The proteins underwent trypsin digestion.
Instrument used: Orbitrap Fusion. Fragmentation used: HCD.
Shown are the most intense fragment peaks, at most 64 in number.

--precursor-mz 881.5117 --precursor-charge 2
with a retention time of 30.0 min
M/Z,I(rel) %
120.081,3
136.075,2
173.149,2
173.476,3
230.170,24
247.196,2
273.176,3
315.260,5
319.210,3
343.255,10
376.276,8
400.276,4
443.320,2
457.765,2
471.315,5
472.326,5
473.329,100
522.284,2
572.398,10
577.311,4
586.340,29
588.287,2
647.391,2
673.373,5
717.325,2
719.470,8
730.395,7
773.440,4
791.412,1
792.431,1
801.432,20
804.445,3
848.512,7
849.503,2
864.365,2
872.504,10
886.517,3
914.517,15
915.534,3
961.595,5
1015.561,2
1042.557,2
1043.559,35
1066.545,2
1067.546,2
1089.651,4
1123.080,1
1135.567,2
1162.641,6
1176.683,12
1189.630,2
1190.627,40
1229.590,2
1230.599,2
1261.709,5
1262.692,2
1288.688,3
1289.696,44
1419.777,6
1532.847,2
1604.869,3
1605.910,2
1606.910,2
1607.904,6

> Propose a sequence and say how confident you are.
(tmt)-LGADSGALEFVPK(tmt)
Estimated probability: 0.99
Other contenders: none close

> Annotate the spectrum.
Imm-F	120.081
whole tag	230.170
a_1	315.260
b_1	343.255
y_1	376.276
b_2	400.276
a_3	443.320
b_3	471.315
y_2	473.329
y_3	572.398
b_4	586.340
b_5	673.373
y_4	719.470
b_6	730.395
a_7	773.440
b_7	801.432
y_5	848.512
precursor-H2O++	872.504
a_8	886.517
b_8	914.517
y_6	961.595
a_9	1015.561
b_9	1043.559
y_8	1089.651
y_9	1176.683
b_10	1190.627
a_11	1261.709
b_11	1289.696
y_12	1419.777

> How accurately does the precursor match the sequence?
Taking 881.5112 as the calculated m/z, the error equals +0.6 ppm.

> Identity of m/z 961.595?
The peak at m/z 961.595 belongs to y_6, i.e. the last 6 residues (LEFVPK), charge 1+.

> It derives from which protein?
Plastocyanin, chloroplastic (PETE, P18068), residues 53 to 65.